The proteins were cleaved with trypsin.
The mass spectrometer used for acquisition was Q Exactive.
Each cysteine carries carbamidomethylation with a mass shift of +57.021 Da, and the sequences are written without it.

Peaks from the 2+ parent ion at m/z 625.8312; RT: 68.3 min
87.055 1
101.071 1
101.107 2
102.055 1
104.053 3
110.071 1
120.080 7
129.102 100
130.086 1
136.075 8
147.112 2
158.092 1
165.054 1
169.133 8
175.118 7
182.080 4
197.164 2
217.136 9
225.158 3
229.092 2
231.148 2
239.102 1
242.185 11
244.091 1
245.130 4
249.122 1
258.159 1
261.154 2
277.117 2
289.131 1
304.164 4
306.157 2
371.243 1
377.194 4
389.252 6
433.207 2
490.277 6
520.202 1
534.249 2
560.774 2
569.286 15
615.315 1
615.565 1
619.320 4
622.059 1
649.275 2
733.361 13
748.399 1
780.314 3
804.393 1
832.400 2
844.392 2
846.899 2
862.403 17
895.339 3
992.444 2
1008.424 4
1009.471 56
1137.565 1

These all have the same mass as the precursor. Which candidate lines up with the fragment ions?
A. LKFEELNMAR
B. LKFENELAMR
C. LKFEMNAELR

Option B, LKFENELAMR. Series b and y, matched ions: 9 for A, 12 for B and 8 for C.

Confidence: 99%
Fragment assignments: 175.118 y1 | 306.157 y2 | 377.194 y3 | 490.277 y4 | 619.320 y5 | 733.361 y6 | 862.403 y7 | 1009.471 y8 | 1137.565 y9 | 569.286 y9(2+) | 242.185 b2 | 389.252 b3 | 158.092 y1-17 | 289.131 y2-17 | 844.392 y7-18 | 992.444 y8-17 | 560.774 y9-17(2+) | 225.158 b2-17 | 371.243 b3-18 | 615.315 b5-17 | 244.091 internal-EN | 249.122 internal-FE-28 | 277.117 internal-FE | 520.202 internal-FENE | 87.055 imm(N) | 101.107 imm(K) | 102.055 imm(E) | 104.053 imm(M) | 120.080 imm(F)
Likely interfering peptide: LMLDMDGTDNK/2 at m/z 626.78, with 147.112 y1 | 245.130 b2 | 261.154 y2 | 534.249 y5 | 649.275 y6 | 780.314 y7 | 895.339 y8 | 1008.424 y9